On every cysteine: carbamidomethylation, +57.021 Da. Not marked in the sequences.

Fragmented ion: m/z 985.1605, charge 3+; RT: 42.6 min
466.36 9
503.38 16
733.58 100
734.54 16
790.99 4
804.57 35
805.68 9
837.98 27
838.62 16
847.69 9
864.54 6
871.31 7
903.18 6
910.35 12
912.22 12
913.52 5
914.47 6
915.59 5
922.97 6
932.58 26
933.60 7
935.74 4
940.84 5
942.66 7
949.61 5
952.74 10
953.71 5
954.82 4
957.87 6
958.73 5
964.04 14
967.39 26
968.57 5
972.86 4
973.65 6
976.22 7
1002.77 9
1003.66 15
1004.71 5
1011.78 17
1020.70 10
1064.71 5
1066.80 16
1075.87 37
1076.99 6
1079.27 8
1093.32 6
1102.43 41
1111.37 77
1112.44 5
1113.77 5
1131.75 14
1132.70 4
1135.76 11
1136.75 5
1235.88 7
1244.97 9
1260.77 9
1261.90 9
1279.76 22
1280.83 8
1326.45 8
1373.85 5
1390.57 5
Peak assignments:
| m/z | ion |
|---|---|
| 466.36 | y3 |
| 733.58 | y6 |
| 734.54 | y6 M+1 |
| 790.99 | b16²⁺ |
| 804.57 | y7 |
| 805.68 | y7 M+1 |
| 837.98 | y15²⁺ |
| 847.69 | b17²⁺ |
| 864.54 | b8 |
| 910.35 | y17²⁺ or y25³⁺ |
| 912.22 | b18²⁺ |
| 932.58 | y8 |
| 933.60 | y8 M+1 |
| 967.39 | b19-H2O²⁺ or y18²⁺ |
| 976.22 | b19²⁺ |
| 1002.77 | b20-H2O²⁺ or b10-H2O |
| 1003.66 | y9 |
| 1004.71 | y9 M+1 |
| 1011.78 | b20²⁺ |
| 1020.70 | b10 |
| 1066.80 | b21-H2O²⁺ |
| 1075.87 | b21²⁺ |
| 1102.43 | b22-H2O²⁺ |
| 1111.37 | b22²⁺ |
| 1113.77 | y10-H2O |
| 1131.75 | y10 |
| 1132.70 | y10 M+1 |
| 1135.76 | b11 |
| 1136.75 | b11 M+1 |
| 1244.97 | b25²⁺ |
| 1260.77 | y11 |
| 1261.90 | y11 M+1 |
| 1279.76 | b13 |
| 1280.83 | b13 M+1 |
| 1326.45 | b26²⁺ |
| 1373.85 | y12 |
Peptide call: APGFLQLHGVDGSPGM[+15.9949]LEQAQAPGLYQR (confidence 98%)
Mods: oxidation on M16
Formula: C130H201N37O40S
Calculated mass: 2952.4552 Da
Precursor error: +1.5 ppm
Cleavages seen: 13 of 27
Order taken from the database: A1-H8, G9-V10, G12-S13, P14-M16, P23-L25, Q27-R28

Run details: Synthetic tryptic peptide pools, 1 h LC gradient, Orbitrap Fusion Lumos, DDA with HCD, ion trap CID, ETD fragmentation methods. MS2 fragmentation method: CID. Low-resolution MS/MS; allow 0.5 m/z on fragment masses. The peptides are synthetic standards.